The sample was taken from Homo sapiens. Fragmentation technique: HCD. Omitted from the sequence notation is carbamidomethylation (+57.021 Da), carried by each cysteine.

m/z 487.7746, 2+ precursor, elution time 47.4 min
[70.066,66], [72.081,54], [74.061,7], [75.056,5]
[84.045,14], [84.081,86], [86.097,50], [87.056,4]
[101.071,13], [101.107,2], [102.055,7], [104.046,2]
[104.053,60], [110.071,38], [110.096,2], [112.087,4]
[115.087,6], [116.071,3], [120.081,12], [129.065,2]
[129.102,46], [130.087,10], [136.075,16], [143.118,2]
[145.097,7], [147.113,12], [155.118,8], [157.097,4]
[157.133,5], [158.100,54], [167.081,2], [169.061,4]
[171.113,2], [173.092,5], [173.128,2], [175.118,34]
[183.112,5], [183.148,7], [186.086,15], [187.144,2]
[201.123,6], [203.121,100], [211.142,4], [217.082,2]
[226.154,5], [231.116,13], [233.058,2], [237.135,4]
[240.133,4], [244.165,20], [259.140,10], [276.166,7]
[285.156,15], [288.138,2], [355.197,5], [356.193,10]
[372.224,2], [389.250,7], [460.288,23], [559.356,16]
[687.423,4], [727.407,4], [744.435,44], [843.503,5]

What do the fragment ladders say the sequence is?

The 2+ precursor at m/z 487.7746 corresponds to a neutral mass of 973.535 Da.

Here is the y series, read from the C-terminus and starting from water plus a proton (19.018):
y1 175.118: +156.100 = R
y2 276.166: +101.048 = T
y3 389.250: +113.084 = L/I
y4 460.288: +71.038 = A
y5 559.356: +99.068 = V
y7 744.435: +185.079 = possibly A + N, or G + Q (order not shown)
y8 843.503: +99.068 = V
What remains between the final y ion and the whole peptide (MH+)? 131.04 = M

Stepping through the b ions from the N-terminus, beginning from a proton (1.007):
b2 231.116: +230.109 = possibly E + T, or M + V (order not shown)
b3 288.138: +57.022 = G

From b 288.138, y 559.356 and the neutral mass: 128.06 = Q

Matched to MVGQVAITR, 973.538 Da calc. Caveat: nothing in these steps tells L from I.

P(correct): 0.99
Ions assigned:
- a_2, 203.121
- immonium M, 104.053
- immonium V, 72.081
- immonium L/I, 86.097
- internal-VG-CO, 129.102
- y_7, 744.435
- y_1, 175.118
- y_4, 460.288
- y_5, 559.356
- internal-VGQ, 285.156
- internal-GQ, 186.086
- immonium Q-NH3, 84.045
- b_2, 231.116
- immonium Q, 101.071
- y_2-NH3, 259.140
- internal-GQVA, 356.193
- immonium T, 74.061
- y_2, 276.166
- y_3, 389.250
- y_8, 843.503
- y_7-NH3, 727.407
- immonium R-NH3, 112.087
- internal-VG, 157.097
- internal-VA, 171.113
- internal-VA-CO, 143.118
- b_3, 288.138
- y_3-NH3, 372.224